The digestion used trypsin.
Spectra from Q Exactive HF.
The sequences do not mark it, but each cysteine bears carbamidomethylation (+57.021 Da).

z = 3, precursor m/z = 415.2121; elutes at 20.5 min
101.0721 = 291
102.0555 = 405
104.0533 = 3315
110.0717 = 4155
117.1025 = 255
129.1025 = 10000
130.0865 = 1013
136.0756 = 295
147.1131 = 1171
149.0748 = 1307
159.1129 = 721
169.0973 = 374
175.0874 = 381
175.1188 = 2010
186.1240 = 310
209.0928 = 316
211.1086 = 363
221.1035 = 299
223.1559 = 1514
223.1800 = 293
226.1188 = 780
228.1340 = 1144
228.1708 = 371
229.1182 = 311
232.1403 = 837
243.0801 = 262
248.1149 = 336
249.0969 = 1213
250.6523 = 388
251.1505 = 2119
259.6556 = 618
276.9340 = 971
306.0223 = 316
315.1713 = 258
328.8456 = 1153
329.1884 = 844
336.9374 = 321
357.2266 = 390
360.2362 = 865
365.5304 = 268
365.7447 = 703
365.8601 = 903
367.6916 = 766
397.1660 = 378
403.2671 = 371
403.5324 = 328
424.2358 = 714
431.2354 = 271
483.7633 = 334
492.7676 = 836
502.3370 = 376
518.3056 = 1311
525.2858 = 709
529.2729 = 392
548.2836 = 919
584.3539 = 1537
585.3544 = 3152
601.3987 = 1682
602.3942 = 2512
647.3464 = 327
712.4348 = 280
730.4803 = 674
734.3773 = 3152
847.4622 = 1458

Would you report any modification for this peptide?
None.

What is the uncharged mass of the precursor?
That works out to 1242.614 Da: (m/z − 1.00728) × 3.

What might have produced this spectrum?
* MQHLSEGTKGR (confidence 0.99)

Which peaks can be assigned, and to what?
101.07 imm Q
102.06 imm E
104.05 imm M
110.07 imm H
175.12 y1
232.14 y2
243.08 b2-NH3
250.65 y5-H2O²⁺
259.66 y5²⁺
315.17 y6-H2O²⁺
328.85 y9³⁺
360.24 y3
367.69 y7²⁺
397.17 b3
424.24 y8²⁺
483.76 y9-H2O²⁺
492.77 y9²⁺
518.31 y5
548.28 y10-NH3²⁺
647.35 y6
734.38 y7
847.46 y8